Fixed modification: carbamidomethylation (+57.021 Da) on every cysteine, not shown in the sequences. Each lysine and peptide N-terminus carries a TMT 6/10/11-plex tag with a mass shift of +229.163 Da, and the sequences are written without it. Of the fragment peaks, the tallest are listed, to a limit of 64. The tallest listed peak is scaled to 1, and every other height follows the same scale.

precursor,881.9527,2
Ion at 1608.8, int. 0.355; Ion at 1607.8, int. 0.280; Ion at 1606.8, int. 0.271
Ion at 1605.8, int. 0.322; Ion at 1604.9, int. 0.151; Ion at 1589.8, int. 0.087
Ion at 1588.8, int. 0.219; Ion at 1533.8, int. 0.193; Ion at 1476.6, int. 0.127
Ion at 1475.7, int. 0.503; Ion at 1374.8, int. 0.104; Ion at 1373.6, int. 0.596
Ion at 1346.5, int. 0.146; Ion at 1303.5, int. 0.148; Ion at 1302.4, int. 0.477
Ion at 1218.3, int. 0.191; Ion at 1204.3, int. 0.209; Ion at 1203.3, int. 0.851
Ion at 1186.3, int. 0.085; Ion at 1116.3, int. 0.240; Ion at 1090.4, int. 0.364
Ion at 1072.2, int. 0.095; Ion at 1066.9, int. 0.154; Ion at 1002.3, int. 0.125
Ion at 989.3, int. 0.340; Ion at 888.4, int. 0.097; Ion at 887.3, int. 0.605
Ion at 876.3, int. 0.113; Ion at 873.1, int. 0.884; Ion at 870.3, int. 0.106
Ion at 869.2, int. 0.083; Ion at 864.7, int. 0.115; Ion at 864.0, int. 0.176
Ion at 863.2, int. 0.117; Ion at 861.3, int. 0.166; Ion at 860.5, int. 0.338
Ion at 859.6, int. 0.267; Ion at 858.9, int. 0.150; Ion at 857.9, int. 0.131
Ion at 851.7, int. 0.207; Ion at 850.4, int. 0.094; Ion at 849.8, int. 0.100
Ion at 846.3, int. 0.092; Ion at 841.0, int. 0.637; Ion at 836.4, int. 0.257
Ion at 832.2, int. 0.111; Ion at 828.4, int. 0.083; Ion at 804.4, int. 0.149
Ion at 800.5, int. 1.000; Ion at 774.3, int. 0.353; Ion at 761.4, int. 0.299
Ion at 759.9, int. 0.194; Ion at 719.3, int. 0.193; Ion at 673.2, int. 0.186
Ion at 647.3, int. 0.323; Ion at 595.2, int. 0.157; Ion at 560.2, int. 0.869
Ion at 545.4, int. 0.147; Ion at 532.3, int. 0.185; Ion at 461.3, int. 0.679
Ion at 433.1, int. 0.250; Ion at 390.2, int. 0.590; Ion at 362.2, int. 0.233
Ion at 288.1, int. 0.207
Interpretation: CAVSNDLTQQEIR
Confidence: 99%
Also possible: none found
Mods: only the fixed ones; Elemental formula: C69[13C]4H124N21[15N]O26S; Calculated mass: 1761.8882 Da; Bond coverage: 12 of 12; Protein match: Kinase suppressor of Ras 1 (KSR1, Q8IVT5); Organism: Homo sapiens; Neutral mass: 1761.891 Da; Order taken from the database: none
Peak labels: 288.1 is y2, 545.4 is y4, 673.2 is y5, 774.3 is y6, 887.3 is y7, 1002.3 is y8, 1116.3 is y9, 1203.3 is y10, 1302.4 is y11, 1373.6 is y12, 390.2 is b1, 461.3 is b2, 560.2 is b3, 647.3 is b4, 761.4 is b5, 876.3 is b6, 989.3 is b7, 1090.4 is b8, 1218.3 is b9, 1346.5 is b10, 1475.7 is b11, 1588.8 is b12, 870.3 is y7-NH3, 362.2 is a1, 433.1 is a2, 532.3 is a3, 873.1 is parent-H2O++, 888.4 is y7 13C, 1204.3 is y10 13C, 1303.5 is y11 13C, 1476.6 is b11 13C, 1589.8 is b12 13C

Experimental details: Species of origin: Homo sapiens. The sample: run type: fraction series; material: hiPSC-derived pancreatic endocrine cells and adult pancreatic islets (mixed in TMT pool); extract: basic pH reversed-phase peptide fraction. Digestion protease: trypsin. How were the spectra acquired? On Orbitrap Fusion, using CID. Fragments were measured at unit resolution, so match them within 0.5 m/z.